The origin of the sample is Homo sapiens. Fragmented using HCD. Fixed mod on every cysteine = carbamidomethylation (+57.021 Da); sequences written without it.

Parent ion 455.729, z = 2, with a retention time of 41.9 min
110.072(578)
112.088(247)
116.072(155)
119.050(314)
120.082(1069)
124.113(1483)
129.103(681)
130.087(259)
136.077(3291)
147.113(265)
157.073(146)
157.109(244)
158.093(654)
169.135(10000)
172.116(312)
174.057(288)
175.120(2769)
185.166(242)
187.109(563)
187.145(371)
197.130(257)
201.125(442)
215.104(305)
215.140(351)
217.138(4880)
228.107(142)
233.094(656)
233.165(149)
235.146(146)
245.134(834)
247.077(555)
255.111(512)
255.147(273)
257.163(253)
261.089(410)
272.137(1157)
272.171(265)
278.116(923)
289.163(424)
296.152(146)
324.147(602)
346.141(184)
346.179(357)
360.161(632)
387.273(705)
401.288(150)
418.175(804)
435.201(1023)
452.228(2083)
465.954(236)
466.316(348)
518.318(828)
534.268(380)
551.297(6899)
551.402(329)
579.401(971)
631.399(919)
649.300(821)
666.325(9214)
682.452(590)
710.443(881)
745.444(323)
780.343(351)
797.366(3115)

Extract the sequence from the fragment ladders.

Precursor: m/z 455.729; charge: 2+; neutral mass: 909.443 Da.

y-ion series, C-terminus onward, starting at 19.018 (water plus a proton):
y1 175.120: +156.102 = R
y2 289.163: +114.043 = N
y3 452.228: +163.065 = Y
y4 551.297: +99.069 = V
y5 666.325: +115.028 = D
y6 797.366: +131.041 = M
The last y ion falls 113.08 short of MH+, which corresponds to L/I

b series (read from the N-terminus; start 1.007, a proton):
b2 245.134: +244.127 = a gap, perhaps F + P, or L/I + M
b3 360.161: +115.027 = D

The matched peptide is IMDVYNR, calculated mass 909.438 Da. The ladders do not distinguish L from I.

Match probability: 99%
Assignments: 175.120: y1, 289.163: y2, 452.228: y3, 551.297: y4, 666.325: y5, 797.366: y6, 245.134: b2, 360.161: b3, 157.109: y1-H2O, 158.093: y1-NH3, 272.137: y2-NH3, 435.201: y3-NH3, 534.268: y4-NH3, 649.300: y5-NH3, 780.343: y6-NH3, 217.138: a2, 187.109: internal-DV-CO, 215.104: internal-DV, 247.077: internal-MD, 278.116: internal-YN, 112.088: immonium R-NH3, 136.077: immonium Y